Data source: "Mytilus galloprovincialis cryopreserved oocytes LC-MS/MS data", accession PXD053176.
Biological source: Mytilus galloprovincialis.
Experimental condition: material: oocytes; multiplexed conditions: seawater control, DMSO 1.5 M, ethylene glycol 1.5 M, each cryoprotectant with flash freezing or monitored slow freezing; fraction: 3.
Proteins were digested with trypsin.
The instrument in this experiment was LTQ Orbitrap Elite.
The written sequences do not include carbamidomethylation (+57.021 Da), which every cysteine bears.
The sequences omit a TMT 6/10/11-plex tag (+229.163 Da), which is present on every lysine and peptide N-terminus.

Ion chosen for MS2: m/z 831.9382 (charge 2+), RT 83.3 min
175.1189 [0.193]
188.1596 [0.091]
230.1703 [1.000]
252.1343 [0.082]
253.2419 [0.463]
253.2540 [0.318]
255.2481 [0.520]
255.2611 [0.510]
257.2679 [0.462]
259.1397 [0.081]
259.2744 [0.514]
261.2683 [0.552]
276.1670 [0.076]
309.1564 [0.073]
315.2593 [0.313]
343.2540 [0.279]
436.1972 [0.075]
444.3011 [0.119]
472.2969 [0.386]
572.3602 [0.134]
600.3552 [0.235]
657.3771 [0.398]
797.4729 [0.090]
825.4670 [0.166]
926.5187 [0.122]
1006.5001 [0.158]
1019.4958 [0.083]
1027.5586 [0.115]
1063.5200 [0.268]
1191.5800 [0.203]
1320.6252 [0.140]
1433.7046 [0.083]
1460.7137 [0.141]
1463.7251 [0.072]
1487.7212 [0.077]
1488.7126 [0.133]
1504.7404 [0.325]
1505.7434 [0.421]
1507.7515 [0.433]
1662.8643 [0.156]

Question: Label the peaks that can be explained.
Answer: [(175.1189, "y1"), (276.1670, "y2"), (436.1972, "y3"), (1006.5001, "y9"), (1063.5200, "y10"), (1191.5800, "y11"), (1320.6252, "y12"), (343.2540, "b1"), (472.2969, "b2"), (600.3552, "b3"), (657.3771, "b4"), (825.4670, "b6"), (926.5187, "b7"), (1027.5586, "b8"), (259.1397, "y2-NH3"), (315.2593, "a1"), (444.3011, "a2"), (572.3602, "a3"), (797.4729, "a6"), (1662.8643, "precursor"), (230.1703, "intact tag")]

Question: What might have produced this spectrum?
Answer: LEQGPATTVTCTR, 0.99

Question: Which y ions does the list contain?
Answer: y1, y2, y3, y9, y10, y11 and y12.

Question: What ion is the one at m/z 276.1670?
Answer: m/z: 276.1670 | Ion: y2 | Description: the last 2 residues (TR), charge 1+

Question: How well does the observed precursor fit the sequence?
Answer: The calculated m/z is 831.9378, so the error is +0.5 ppm.

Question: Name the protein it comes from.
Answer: Pyruvate dehydrogenase E1 component subunit alpha (MGAL_10B012147, A0A8B6BRC7), residues 46 to 58 (other genes whose proteins hold it: 1).